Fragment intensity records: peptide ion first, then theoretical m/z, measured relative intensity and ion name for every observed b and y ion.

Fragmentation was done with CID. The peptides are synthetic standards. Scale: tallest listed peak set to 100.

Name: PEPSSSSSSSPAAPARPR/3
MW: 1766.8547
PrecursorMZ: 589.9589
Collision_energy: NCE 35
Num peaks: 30
175.119 1 y1
227.103 6 b2
272.172 1 y2
298.685 1 y5²⁺
324.155 1 b3
334.204 1 y6²⁺
411.187 1 b4
418.248 1 y8²⁺
428.273 1 y3
461.764 1 y9²⁺
498.219 1 b5
499.310 1 y4
505.281 1 y10²⁺
548.797 2 y11²⁺
596.363 1 y5
635.829 2 y13²⁺
667.400 1 y6
672.284 1 b7
679.345 3 y14²⁺
738.437 1 y7
759.316 1 b8
771.387 100 y16²⁺
797.379 1 b17²⁺
835.908 2 y17²⁺
846.348 1 b9
922.522 1 y9
933.380 1 b10
1101.469 1 b12
1172.507 1 b13
1270.650 1 y13

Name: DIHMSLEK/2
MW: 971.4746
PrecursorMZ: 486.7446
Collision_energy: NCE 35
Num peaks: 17
147.113 2 y1
229.118 2 b2
276.155 1 y2
349.171 1 b6²⁺
366.177 16 b3
372.689 100 y6²⁺
389.239 1 y3
413.692 1 b7²⁺
429.231 37 y7²⁺
476.271 9 y4
497.218 2 b4
584.250 1 b5
607.312 29 y5
697.334 2 b6
744.371 23 y6
826.376 11 b7
857.455 1 y7

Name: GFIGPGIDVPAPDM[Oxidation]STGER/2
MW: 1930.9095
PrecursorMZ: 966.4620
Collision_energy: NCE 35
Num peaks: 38
304.162 1 y2
318.181 1 b3
361.183 1 y3
375.203 1 b4
462.231 1 y4
472.255 1 b5
490.211 1 y9²⁺
529.277 3 b6
549.263 1 y5
588.272 1 y11²⁺
642.361 8 b7
696.298 5 y6
702.327 1 y13²⁺
757.388 5 b8
779.364 26 y15²⁺
807.875 38 y16²⁺
811.325 2 y7
856.456 36 b9
864.417 16 y17²⁺
908.378 25 y8
953.509 1 b10
979.415 2 y9
1024.546 12 b11
1076.468 100 y10
1121.599 1 b12
1175.536 17 y11
1236.626 2 b13
1290.563 26 y12
1383.661 1 b14
1403.647 2 y13
1460.669 1 y14
1470.693 1 b15
1557.721 3 y15
1571.741 1 b16
1614.743 2 y16
1628.762 1 b17
1727.827 1 y17
1757.805 1 b18

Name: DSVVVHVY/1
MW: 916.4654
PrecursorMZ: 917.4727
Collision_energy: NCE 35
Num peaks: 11
281.150 1 y2
302.135 1 b3
401.203 3 b4
418.208 14 y3
500.271 4 b5
517.277 6 y4
616.345 3 y5
637.330 44 b6
715.414 1 y6
736.399 100 b7
802.446 6 y7

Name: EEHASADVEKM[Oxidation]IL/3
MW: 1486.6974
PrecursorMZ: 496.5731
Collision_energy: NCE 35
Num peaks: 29
234.098 1 b4²⁺
245.186 1 y2
259.092 1 b2
260.662 1 y4²⁺
313.132 1 b6²⁺
325.183 1 y5²⁺
370.646 2 b7²⁺
374.717 5 y6²⁺
392.221 1 y3
396.151 1 b3
420.180 5 b8²⁺
467.749 2 y8²⁺
484.701 15 b9²⁺
511.265 1 y9²⁺
520.316 5 y4
548.749 1 b10²⁺
554.221 1 b5
615.313 1 y11²⁺
622.267 9 b11²⁺
625.258 1 b6
649.359 10 y5
678.809 100 b12²⁺
679.835 14 y12²⁺
740.285 5 b7
748.427 2 y6
839.353 2 b8
863.454 1 y7
968.396 1 b9
1096.491 2 b10

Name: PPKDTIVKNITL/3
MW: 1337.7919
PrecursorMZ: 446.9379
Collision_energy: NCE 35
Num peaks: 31
132.102 5 y1
195.113 1 b2
219.621 1 b4²⁺
233.150 6 y2
270.145 1 b5²⁺
294.689 1 y5²⁺
323.208 1 b3
326.687 7 b6²⁺
344.224 4 y6²⁺
346.234 1 y3
376.221 5 b7²⁺
400.766 1 y7²⁺
438.235 3 b4
440.269 1 b8²⁺
460.277 1 y4
497.290 2 b9²⁺
539.282 4 b5
553.832 19 b10²⁺
572.850 1 y10²⁺
588.372 8 y5
604.356 100 b11²⁺
621.377 4 y11²⁺
652.366 3 b6
687.440 15 y6
751.435 3 b7
800.524 1 y7
879.530 1 b8
901.572 1 y8
993.573 1 b9
1016.599 1 y9
1106.657 1 b10

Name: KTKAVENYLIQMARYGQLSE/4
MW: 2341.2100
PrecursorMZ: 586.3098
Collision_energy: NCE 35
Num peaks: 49
215.145 1 b4²⁺
230.150 1 b2
235.092 23 y2
312.171 1 b8³⁺
329.200 1 b6²⁺
348.177 7 y3
358.245 1 b3
386.222 1 b7²⁺
387.561 1 b10³⁺
426.714 1 y7²⁺
429.282 2 b4
430.247 6 b11³⁺
462.233 3 y8²⁺
467.753 2 b8²⁺
476.235 5 y4
497.606 5 b13³⁺
524.295 4 b9²⁺
527.753 6 y9²⁺
528.350 10 b5
533.257 3 y5
549.640 100 b14³⁺
623.001 19 b16³⁺
644.867 9 b11²⁺
648.324 2 y11²⁺
657.393 4 b6
665.688 2 b17³⁺
696.320 16 y6
710.387 12 b12²⁺
745.905 5 b13²⁺
771.436 2 b7
786.398 2 y13²⁺
823.956 10 b14²⁺
843.419 1 y14²⁺
852.421 3 y7
905.488 5 b15²⁺
923.458 3 y8
933.998 9 b16²⁺
934.499 9 b8
957.475 1 y16²⁺
998.028 74 b17²⁺
1047.583 1 b9
1054.499 4 y9
1054.570 4 b18²⁺
1107.565 1 y19²⁺
1160.667 1 b10
1182.557 1 y10
1288.726 1 b11
1295.641 1 y11
1490.804 1 b13

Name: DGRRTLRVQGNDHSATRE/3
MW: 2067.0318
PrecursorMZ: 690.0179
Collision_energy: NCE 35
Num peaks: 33
203.108 1 y3²⁺
243.133 1 b4²⁺
304.162 1 y2
329.157 1 b3
350.198 1 b6²⁺
350.672 1 y6²⁺
405.209 1 y3
408.186 1 y7²⁺
428.249 1 b7²⁺
476.246 1 y4
477.783 1 b8²⁺
485.258 4 b4
563.278 2 y5
570.323 3 b10²⁺
586.306 1 b5
607.281 2 y11²⁺
627.345 17 b11²⁺
700.337 100 y6
741.874 3 y13²⁺
753.388 1 b13²⁺
792.398 4 y14²⁺
815.364 3 y7
832.422 2 b15²⁺
855.491 1 b7
870.448 12 y15²⁺
882.946 1 b16²⁺
929.407 1 y8
954.559 1 b8
960.997 1 b17²⁺
986.429 1 y9
1114.487 1 y10
1213.556 1 y11
1505.768 1 b13